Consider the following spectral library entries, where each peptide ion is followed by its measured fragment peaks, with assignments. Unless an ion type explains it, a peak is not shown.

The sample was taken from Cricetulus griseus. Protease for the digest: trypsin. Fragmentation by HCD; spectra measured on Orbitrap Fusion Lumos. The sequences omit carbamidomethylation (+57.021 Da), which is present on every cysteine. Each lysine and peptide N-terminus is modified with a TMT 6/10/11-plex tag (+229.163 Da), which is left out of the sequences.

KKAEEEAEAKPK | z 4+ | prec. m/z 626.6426
(230.170 : 100) tag ion
(376.277 : 18) y1
(451.316 : 24) y4 2+
(473.329 : 82) y2
(551.355 : 11) y6 2+
(572.887 : 12) b4 2+
(637.408 : 11) b5 2+
(677.747 : 20) b10 3+
(701.930 : 18) b6 2+
(737.448 : 10) b7 2+
(801.970 : 25) b8 2+
(837.489 : 11) b9 2+
Estimated probability: 99%